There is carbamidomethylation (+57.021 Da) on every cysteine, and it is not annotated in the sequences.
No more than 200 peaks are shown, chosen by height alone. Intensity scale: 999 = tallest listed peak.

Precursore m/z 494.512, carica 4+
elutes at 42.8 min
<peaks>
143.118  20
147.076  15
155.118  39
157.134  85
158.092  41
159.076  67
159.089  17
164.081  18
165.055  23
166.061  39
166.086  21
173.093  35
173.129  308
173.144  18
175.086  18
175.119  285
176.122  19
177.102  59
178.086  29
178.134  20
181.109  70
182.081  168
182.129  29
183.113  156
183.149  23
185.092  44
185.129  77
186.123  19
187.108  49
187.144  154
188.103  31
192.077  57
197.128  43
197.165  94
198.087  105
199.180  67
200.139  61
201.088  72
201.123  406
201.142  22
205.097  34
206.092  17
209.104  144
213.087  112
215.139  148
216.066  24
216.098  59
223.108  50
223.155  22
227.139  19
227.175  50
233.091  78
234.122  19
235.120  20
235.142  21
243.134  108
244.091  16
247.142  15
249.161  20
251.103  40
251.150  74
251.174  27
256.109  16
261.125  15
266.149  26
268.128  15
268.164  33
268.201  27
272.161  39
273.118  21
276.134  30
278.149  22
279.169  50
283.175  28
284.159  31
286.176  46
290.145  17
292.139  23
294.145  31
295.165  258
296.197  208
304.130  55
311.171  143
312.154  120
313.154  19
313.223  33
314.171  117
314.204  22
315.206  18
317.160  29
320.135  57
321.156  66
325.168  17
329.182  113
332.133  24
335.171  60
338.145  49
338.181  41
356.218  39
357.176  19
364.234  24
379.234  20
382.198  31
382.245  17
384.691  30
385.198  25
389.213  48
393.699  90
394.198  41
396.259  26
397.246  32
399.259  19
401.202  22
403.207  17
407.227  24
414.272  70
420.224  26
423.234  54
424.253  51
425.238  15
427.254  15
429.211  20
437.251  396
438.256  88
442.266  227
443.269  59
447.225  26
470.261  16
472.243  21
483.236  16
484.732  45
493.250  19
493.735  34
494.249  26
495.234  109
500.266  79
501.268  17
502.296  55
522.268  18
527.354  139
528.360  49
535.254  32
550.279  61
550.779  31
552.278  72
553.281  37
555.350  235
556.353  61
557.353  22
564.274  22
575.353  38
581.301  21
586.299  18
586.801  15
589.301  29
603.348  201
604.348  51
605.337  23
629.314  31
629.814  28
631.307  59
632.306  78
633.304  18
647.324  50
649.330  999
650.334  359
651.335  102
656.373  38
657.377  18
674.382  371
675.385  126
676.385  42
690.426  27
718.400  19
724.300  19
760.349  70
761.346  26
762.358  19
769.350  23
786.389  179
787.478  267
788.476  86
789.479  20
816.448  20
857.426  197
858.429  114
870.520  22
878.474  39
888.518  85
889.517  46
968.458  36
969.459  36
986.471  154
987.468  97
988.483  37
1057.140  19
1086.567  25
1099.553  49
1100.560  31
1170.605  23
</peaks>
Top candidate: KAELIYSALEAHPDVYR (secure, 99%)
Formula: C90H139N23O27
Monoisotopic mass: 1974.0211 Da
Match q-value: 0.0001
From protein: phosphoserine transaminase (MMYC01_208577, A0A175W2P4)
Position in protein: 319-335
Organism: Madurella mycetomatis
Precursor neutral mass: 1974.019 Da
Peak identities: 649.330 [y5], 437.251 [y3], 650.334 [y5 M+1], 175.119 [y1], 555.350 [b5], 442.266 [b4], 857.426 [y7], 786.389 [y6], 183.113 [b2-NH3], 986.471 [y8], 215.139 [int(EL-CO)], 209.104 [int(AH)], 311.171 [b3-H2O], 527.354 [a5], 312.154 [b3-NH3], 314.171 [int(AEL)], 858.429 [y7 M+1], 329.182 [b3], 213.087 [int(PD)], 243.134 [int(EL)], 651.335 [y5 M+2], 987.468 [y8 M+1], 393.699 [y6++], 438.256 [y3 M+1], 157.134 [int(AL-CO)], 233.091 [int(YS-H2O)], 632.306 [y5-NH3], 185.129 [int(AL)], 552.278 [y4], 201.088 [int(AE)], 414.272 [a4], 181.109 [int(AH-CO)], 199.180 [int(LI-CO)], 159.076 [int(SA)], 321.156 [y2-NH3], 556.353 [b5 M+1], 550.279 [y9++], 200.139 [b2], 443.269 [b4 M+1], 320.135 [int(EAH-H2O)], 424.253 [b4-H2O], 223.108 [int(YS-CO)], 227.175 [int(LI)], 1099.553 [y9], 338.145 [int(EAH)], 528.360 [a5 M+1], 484.732 [y8-H2O++], 185.092 [int(PD-CO)], 394.198 [y6++ M+1], 338.181 [y2], 158.092 [y1-NH3], 251.103 [int(YS)], 272.161 [int(SAL)], 356.218 [int(ELI)], 553.281 [y4 M+1], 968.458 [y8-H2O], 969.459 [y8-H2O M+1], 173.093 [int(AE-CO)], 535.254 [y4-NH3], 550.779 [y9++ M+1], 629.314 [y11++], 1100.560 [y9 M+1], 384.691 [y6-H2O++], 182.129 [b2-H2O], 629.814 [y11++ M+1], 420.224 [y3-NH3], 401.202 [int(SALE)], 201.142 [b2 M+1], 557.353 [b5 M+2], 235.120 [int(HP)], 313.154 [b3-NH3 M+1], 176.122 [y1 M+1], 633.304 [y5-NH3 M+1], 325.168 [y5++], 427.254 [int(AELI)], 268.128 [y4-NH3++], 425.238 [b4-NH3]

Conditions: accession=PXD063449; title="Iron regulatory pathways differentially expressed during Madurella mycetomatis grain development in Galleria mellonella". The sample analysed here came from Madurella mycetomatis. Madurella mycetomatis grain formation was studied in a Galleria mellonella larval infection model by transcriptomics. Sample conditions: strain: MM55; material: mycelia; treatment: iron limitation; time: 7 days; medium: iron-deplete yeast nitrogen base with glucose and glutamine, pH 6.5; extract: SDS lysate, FASP tryptic digest. Protease used: trypsin. The mass spectrometer used was Q Exactive, with HCD as the fragmentation method.